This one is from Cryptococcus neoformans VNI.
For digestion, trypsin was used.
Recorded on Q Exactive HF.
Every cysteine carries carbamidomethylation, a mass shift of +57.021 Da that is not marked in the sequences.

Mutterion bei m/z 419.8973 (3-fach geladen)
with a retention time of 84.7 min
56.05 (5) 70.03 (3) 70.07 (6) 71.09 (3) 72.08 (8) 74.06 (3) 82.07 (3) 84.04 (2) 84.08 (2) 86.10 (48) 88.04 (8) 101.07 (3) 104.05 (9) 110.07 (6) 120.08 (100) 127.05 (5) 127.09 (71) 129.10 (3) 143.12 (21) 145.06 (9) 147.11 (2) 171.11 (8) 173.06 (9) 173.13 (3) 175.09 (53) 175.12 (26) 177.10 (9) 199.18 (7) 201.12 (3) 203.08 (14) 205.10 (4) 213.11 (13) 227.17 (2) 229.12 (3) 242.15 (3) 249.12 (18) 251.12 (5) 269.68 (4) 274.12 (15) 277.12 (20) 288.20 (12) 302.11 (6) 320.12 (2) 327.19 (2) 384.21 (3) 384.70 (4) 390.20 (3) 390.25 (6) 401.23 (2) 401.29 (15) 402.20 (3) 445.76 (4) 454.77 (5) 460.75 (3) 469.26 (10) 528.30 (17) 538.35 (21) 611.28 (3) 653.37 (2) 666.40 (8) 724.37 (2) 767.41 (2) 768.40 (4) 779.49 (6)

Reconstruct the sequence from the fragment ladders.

Precursor (3+) at m/z 419.8973: neutral mass 1256.670 Da.

y ladder as read from the C-terminus, with water plus a proton (19.018) as the base:
y1 175.12: +156.10 = R
y2 288.20: +113.08 = L/I
y3 401.29: +113.09 = L/I
y4 538.35: +137.06 = H
y5 666.40: +128.05 = Q
y6 779.49: +113.09 = L/I
Delta (MH+ - last y): 478.19 = an open gap

So far the sequence reads <478.19>LQHLLR, with masses in place of the unread parts. I and L are not distinguished.

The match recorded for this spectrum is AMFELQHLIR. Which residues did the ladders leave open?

AMFE accounts for the 478.19 gap (calc. 478.189).
Total: 1256.670 Da calculated, 1256.670 Da from the precursor.

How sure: 99%
Peak annotations: immonium E-H2O at 84.04 | immonium L/I at 86.10 | immonium Q at 101.07 | immonium M at 104.05 | immonium H at 110.07 | immonium F at 120.08 | a2 at 175.09 | y1 at 175.12 | int. LI-CO at 199.18 | b2 at 203.08 | int. LI at 227.17 | int. LQ at 242.15 | int. FE-CO at 249.12 | y4++ at 269.68 | int. FE at 277.12 | y2 at 288.20 | int. FEL at 390.20 | y6++ at 390.25 | y3 at 401.29 | y7-H2O++ at 445.76 | y7++ at 454.77 | y8++ at 528.30 | y4 at 538.35 | y5 at 666.40 | y6 at 779.49